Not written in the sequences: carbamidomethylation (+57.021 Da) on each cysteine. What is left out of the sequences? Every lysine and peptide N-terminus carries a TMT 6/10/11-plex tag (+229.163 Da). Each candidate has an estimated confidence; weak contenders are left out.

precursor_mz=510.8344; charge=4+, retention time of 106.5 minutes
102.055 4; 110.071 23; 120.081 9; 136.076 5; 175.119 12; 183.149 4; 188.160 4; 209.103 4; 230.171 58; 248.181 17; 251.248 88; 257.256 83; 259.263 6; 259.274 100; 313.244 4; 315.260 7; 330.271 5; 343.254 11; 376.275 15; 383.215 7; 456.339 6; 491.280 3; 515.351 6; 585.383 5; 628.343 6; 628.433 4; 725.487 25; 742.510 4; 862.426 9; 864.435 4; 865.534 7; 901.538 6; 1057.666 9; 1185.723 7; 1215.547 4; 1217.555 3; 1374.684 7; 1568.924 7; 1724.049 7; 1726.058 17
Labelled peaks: 376.275: y1 | 742.510: y4 | 343.254: b1 | 456.339: b2 | 585.383: b3 | 1057.666: b5 | 1185.723: b6 | 515.351: y2-NH3 | 628.433: y3-NH3 | 725.487: y4-NH3 | 315.260: a1 | 102.055: E immonium | 230.171: intact tag
Suggested sequence: IIEKDQLPIRK (0.99)
Modifications: only the fixed ones
Elemental formula: C85[13C]12H169N20[15N]3O23
Protein: Fibrillin 1 (MGAL_10B052405, A0A8B6FCU4)

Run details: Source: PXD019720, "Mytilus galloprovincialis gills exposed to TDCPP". The sample derives from Mytilus galloprovincialis. Sample details: run type: fraction series; material: gills; mixed conditions: control, solvent control (acetone) and TDCPP 10 µg/L at 7 and 28 days; extract: high pH reversed-phase peptide fraction; fraction: fraction 7. Cleavage enzyme: trypsin. Analysis was carried out on LTQ Orbitrap Elite.